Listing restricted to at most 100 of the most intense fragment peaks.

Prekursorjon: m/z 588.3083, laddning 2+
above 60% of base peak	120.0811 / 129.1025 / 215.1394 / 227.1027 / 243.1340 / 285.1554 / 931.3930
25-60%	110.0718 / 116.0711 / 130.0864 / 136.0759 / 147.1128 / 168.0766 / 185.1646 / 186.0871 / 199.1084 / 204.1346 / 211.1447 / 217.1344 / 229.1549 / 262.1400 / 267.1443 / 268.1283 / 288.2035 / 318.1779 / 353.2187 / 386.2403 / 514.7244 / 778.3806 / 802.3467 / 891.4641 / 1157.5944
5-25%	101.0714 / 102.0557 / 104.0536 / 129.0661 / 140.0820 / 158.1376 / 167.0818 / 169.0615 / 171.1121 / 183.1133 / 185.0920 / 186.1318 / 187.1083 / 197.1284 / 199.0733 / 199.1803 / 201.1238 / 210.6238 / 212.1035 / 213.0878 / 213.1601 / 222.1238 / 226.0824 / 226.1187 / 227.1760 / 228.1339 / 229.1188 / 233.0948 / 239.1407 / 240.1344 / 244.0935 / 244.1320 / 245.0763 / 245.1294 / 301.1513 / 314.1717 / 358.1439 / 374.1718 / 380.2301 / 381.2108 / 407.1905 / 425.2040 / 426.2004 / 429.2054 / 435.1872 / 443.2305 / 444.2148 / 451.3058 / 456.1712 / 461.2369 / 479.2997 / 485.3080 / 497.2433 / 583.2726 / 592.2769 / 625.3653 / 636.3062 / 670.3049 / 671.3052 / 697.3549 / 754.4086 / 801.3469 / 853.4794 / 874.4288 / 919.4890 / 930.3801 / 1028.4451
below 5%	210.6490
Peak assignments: y1 +K = 147.1128; y2 +G = 204.1346; y3 +N = 318.1779; y4 +E[+14.0157] = 461.2369; y5 +M = 592.2769; y7 +VS = 778.3806; y8 +L = 891.4641; b2 +QG = 186.0871; b3 +V = 285.1554; y1-18 = 129.1025; y1-17 = 130.0864; y2-17 = 187.1083; y3-17 = 301.1513; y4-18 = 443.2305; y4-17 = 444.2148; y8-17 = 874.4288; b2-18 = 168.0766; b2-17 = 169.0615; b3-18 = 267.1443; b3-17 = 268.1283; b4-18 = 380.2301; b4-17 = 381.2108; b5-18 = 479.2997; a1 = 101.0714; immonium M = 104.0536
Assignment: QGVLVSME[+14.0157]NGK (fairly confident, 90%)
Elemental formula: C49H86N14O17S; Monoisotopic mass: 1174.6016 Da; Mass error: +0.4 ppm; Cleavages seen: 8 of 10; Protein: Large ribosomal subunit assembly factor BipA (bipA, O07631); Protein positions: 487-497; Species: Bacillus subtilis; Precursor neutral mass: 1174.602 Da; Order not shown by the fragments: Q1-G2, V5-S6

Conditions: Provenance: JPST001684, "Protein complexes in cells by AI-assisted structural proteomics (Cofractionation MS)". The sample was taken from Bacillus subtilis subsp. subtilis str. 168. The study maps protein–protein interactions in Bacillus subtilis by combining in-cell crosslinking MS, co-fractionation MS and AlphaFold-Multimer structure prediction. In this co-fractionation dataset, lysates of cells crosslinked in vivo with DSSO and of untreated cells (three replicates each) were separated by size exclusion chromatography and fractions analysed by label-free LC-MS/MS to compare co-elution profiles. Sample details: strain: 168. Proteins were cut into peptides with trypsin. These spectra were measured on Q Exactive.